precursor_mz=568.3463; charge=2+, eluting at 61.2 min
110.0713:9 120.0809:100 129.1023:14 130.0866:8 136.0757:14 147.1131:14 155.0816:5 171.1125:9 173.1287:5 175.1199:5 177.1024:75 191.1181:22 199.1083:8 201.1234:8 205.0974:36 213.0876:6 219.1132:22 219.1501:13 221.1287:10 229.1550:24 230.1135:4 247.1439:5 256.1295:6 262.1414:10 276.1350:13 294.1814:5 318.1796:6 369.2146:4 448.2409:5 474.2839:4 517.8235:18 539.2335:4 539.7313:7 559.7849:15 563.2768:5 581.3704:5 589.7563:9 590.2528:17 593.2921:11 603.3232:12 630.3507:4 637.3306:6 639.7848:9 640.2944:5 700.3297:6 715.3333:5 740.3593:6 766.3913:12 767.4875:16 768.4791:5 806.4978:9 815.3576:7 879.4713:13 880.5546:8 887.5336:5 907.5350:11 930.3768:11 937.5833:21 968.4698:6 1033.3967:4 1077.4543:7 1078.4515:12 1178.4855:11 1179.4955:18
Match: TPGLSVRPVPL (99%)
Elemental formula: C52H90N14O14 | Theoretical neutral mass: 1134.6761 Da | Mass error: +1.7 ppm | Matched intensity: 17% | Cleavages seen: 6 of 10 | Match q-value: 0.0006 | Observed mass: 1134.678 Da | Cleavage: one end was not made by the enzyme
Marked peaks:
110.0713 9 unknown
120.0809 100 unknown
129.1023 14 unknown
130.0866 8 unknown
136.0757 14 unknown
147.1131 14 unknown
155.0816 5 unknown
171.1125 9 a2
173.1287 5 unknown
175.1199 5 unknown
177.1024 75 unknown
191.1181 22 unknown
199.1083 8 b2
201.1234 8 unknown
205.0974 36 unknown
213.0876 6 unknown
219.1132 22 unknown
219.1501 13 unknown
221.1287 10 unknown
229.1550 24 y2
230.1135 4 unknown
247.1439 5 unknown
256.1295 6 b3
262.1414 10 unknown
276.1350 13 unknown
294.1814 5 unknown
318.1796 6 unknown
369.2146 4 b4
448.2409 5 unknown
474.2839 4 unknown
517.8235 18 y10²⁺
539.2335 4 unknown
539.7313 7 unknown
559.7849 15 unknown
563.2768 5 unknown
581.3704 5 y5
589.7563 9 unknown
590.2528 17 unknown
593.2921 11 unknown
603.3232 12 unknown
630.3507 4 unknown
637.3306 6 unknown
639.7848 9 unknown
640.2944 5 unknown
700.3297 6 unknown
715.3333 5 unknown
740.3593 6 unknown
766.3913 12 unknown
767.4875 16 y7
768.4791 5 unknown
806.4978 9 unknown
815.3576 7 unknown
879.4713 13 unknown
880.5546 8 y8
887.5336 5 unknown
907.5350 11 b9
930.3768 11 unknown
937.5833 21 y9
968.4698 6 unknown
1033.3967 4 unknown
1077.4543 7 unknown
1078.4515 12 unknown
1178.4855 11 unknown
1179.4955 18 unknown

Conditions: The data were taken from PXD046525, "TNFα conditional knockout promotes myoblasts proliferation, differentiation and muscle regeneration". The sample comes from Mus musculus. The study asks how loss of TNFα in muscle affects myoblast differentiation and which proteins in the TNFα pathway change. Primary myoblasts from floxed control and TNFα conditional knockout mice were differentiated for 2 days, and their nuclear and cytoplasmic proteins were profiled separately. Recorded for this sample: material: primary myoblasts; genotype: floxed control (Tnf flox); time: 2 days differentiation; extract: cytoplasmic protein fraction. Enzymatic digestion was performed using trypsin. Which instrument and fragmentation? Orbitrap Exploris 480 and HCD.